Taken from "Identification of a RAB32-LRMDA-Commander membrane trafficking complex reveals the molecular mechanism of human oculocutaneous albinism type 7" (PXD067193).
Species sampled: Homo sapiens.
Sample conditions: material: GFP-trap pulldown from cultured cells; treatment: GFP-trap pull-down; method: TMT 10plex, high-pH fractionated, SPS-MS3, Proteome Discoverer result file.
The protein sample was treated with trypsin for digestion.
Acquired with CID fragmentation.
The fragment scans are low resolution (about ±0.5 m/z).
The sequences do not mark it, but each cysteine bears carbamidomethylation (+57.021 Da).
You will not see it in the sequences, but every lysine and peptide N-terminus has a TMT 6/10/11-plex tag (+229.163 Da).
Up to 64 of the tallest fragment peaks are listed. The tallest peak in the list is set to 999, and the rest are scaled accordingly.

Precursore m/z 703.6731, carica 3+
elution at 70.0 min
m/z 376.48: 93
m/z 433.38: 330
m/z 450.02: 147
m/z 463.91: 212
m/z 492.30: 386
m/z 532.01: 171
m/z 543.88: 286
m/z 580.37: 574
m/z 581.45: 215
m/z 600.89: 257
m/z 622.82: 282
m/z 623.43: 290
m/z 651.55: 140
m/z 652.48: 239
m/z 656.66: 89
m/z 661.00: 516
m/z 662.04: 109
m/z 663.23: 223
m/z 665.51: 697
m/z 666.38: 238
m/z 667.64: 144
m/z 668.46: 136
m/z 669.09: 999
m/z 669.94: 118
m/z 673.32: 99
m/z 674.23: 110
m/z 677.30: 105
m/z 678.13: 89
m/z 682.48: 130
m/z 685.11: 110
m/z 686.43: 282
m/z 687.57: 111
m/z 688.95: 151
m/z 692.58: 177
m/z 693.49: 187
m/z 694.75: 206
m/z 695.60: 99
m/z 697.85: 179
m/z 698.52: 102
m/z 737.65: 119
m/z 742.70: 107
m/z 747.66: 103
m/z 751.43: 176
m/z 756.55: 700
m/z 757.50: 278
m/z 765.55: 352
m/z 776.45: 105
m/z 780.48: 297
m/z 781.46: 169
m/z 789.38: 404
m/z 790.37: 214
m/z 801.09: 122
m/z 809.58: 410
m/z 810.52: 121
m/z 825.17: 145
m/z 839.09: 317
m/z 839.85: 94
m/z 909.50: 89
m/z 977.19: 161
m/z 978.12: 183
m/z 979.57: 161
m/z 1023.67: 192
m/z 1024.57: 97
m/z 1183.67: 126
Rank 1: FDCHHCNESLFGK
Estimated confidence: 99%
Mods: only the fixed ones | Elemental formula: C86[13C]8H139N23[15N]2O26S2 | Bonds covered: 9 of 12 | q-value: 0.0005 | Protein match: Four and a half LIM domains protein 2 (FHL2, Q14192) | Position in protein: 5-17 | Precursor neutral mass: 2107.997 Da | Residues whose order the peaks leave open: F1-D2, C3-H4, G12-K13
Peak annotations: b10-H2O++ = 756.55; b8++ = 665.51; y3 = 580.37; y9++ = 661.00; y11++ = 809.58; b4 = 789.38; b2 = 492.30; b10++ = 765.55; y2 = 433.38; b11++ = 839.09; y5 = 780.48; b6++ = 543.88; b7++ = 600.89; y3 iso1 = 581.45; b4 iso1 = 790.37; b5++ = 463.91; y7 = 1023.67; y4 = 693.49; p-H2O+++ = 697.85; y5 iso1 = 781.46; y8 = 1183.67; y7 iso1 = 1024.57; y6 = 909.50